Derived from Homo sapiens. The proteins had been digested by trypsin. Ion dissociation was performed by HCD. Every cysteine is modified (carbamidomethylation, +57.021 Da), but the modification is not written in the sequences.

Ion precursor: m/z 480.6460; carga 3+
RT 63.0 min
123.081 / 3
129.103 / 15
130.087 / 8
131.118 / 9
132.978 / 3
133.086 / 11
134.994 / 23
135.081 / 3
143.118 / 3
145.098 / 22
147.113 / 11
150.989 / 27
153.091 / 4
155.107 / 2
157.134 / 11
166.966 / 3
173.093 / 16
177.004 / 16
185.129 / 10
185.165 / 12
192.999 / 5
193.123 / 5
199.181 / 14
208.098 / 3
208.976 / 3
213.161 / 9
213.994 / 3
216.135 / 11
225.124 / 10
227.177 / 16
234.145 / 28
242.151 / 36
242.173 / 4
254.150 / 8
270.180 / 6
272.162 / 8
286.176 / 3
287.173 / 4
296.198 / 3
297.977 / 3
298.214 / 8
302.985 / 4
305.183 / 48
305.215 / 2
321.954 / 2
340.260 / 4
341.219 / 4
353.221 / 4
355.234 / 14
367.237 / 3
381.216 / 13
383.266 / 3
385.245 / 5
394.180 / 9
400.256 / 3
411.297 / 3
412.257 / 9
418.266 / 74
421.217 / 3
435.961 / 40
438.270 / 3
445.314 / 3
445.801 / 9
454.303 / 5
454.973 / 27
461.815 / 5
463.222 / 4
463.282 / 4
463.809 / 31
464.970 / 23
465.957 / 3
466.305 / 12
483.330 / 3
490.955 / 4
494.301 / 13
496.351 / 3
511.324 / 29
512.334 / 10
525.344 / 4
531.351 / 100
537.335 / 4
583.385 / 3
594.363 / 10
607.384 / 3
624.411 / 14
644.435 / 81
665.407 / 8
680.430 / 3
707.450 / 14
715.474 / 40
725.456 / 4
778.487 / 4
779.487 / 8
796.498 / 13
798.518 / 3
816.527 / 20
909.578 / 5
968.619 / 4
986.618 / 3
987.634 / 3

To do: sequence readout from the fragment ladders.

The precursor is at m/z 480.6460, its charge is 3+, and its neutral mass is 1438.916 Da.

y ions in order from the C-terminus, measured from water plus a proton (19.018):
y1 147.113: +128.095 = K
y2 234.145: +87.032 = S
y3 305.183: +71.038 = A
y4 418.266: +113.083 = L/I
y5 531.351: +113.085 = L/I
y6 644.435: +113.084 = L/I
y7 715.474: +71.039 = A
y8 816.527: +101.053 = T
y10 986.618: +170.091 = possibly A + V, or G + L/I (order not shown)
Delta mass, final y ion to intact peptide (MH+): 453.31 = a gap that this step does not resolve

b ladder as read from the N-terminus, with a proton (1.007) as the base:
b2 242.151: +241.144 = possibly L/I + Q (order not shown)
b3 355.234: +113.083 = L/I
b4 454.303: +99.069 = V
b5 511.324: +57.021 = G
b6 624.411: +113.087 = L/I
b7 725.456: +101.045 = T
b8 796.498: +71.042 = A
b9 909.578: +113.080 = L/I

Together the steps give [241.144 Da]LVGLTALLLASK, with each open stretch written as its mass. L = Leu or Ile.

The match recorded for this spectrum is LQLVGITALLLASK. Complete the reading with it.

241.144 = LQ (calculated 241.143)
Whole peptide: calculated 1438.912 Da, measured 1438.916.

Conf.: 0.99
Fragment annotation: 129.103 -> y1-H2O; 130.087 -> y1-NH3; 145.098 -> internal TA-CO; 147.113 -> y1; 157.134 -> internal AL-CO; 173.093 -> internal TA; 185.129 -> internal AL; 185.165 -> internal LV-CO; 199.181 -> internal LL-CO; 213.161 -> internal LV; 216.135 -> y2-H2O; 225.124 -> b2-NH3; 227.177 -> internal LL; 234.145 -> y2; 242.151 -> b2; 254.150 -> internal GIT-H2O; 270.180 -> internal LVG; 272.162 -> internal GIT; 286.176 -> internal ITA; 287.173 -> y3-H2O; 298.214 -> internal ALL; 305.183 -> y3; 340.260 -> internal LLL; 341.219 -> internal QLV; 355.234 -> b3; 383.266 -> internal LVGI; 385.245 -> internal LLAS; 400.256 -> y4-H2O; 411.297 -> internal ALLL; 418.266 -> y4; 454.303 -> b4; 483.330 -> a5; 494.301 -> b5-NH3; 511.324 -> b5; 531.351 -> y5; 607.384 -> b6-NH3; 624.411 -> b6; 644.435 -> y6; 707.450 -> b7-H2O; 715.474 -> y7; 725.456 -> b7; 778.487 -> b8-H2O; 796.498 -> b8; 798.518 -> y8-H2O; 816.527 -> y8; 909.578 -> b9; 968.619 -> y10-H2O; 986.618 -> y10